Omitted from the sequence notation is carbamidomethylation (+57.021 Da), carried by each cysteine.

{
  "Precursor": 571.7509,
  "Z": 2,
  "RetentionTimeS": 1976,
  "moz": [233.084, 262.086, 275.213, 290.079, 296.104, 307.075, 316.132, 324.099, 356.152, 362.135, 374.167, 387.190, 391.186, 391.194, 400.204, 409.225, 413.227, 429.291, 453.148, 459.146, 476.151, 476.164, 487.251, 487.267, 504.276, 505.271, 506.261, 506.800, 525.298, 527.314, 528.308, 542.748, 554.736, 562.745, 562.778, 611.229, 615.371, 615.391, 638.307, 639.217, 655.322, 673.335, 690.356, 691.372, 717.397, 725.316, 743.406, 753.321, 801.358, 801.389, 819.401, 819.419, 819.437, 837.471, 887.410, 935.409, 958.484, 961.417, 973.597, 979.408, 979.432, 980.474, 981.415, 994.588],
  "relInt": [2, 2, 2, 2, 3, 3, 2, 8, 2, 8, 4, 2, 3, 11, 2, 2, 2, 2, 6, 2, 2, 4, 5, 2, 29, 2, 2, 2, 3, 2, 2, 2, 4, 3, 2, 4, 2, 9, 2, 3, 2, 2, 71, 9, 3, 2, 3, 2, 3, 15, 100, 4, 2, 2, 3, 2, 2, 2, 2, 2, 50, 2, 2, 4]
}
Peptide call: YCEWLTDR
Conf.: 99%
Close rivals: none in contention
PTMs: only the fixed ones | Chemical formula: C50H71N13O16S | Precursor error: +0.9 ppm | Explained intensity: 74% | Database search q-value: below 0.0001 | Protein's organism: Chryseobacterium nematophagum | Measured neutral mass: 1141.487 Da | Order not fixed by the main ion series: T6-R8
Peak assignments: 262.086 is internal-CE-CO; 290.079 is internal-CE; 296.104 is a2; 316.132 is internal-EW; 324.099 is b2; 374.167 is y3-NH3; 391.194 is y3; 453.148 is b3; 487.251 is y4-NH3; 504.276 is y4; 562.745 is parent-H2O²⁺; 611.229 is a4; 639.217 is b4; 673.335 is y5-NH3; 690.356 is y5; 801.389 is y6-H2O; 819.401 is y6; 961.417 is y7-H2O; 979.432 is y7

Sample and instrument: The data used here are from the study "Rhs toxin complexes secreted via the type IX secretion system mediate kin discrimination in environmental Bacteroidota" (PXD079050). This sample is of Chryseobacterium nematophagum origin. Conditions of this sample: material: culture supernatant (secreted proteins); genotype: wild type; time: overnight culture; extract: TCA precipitation. Proteins were cut into peptides with trypsin. Which instrument? timsTOF HT.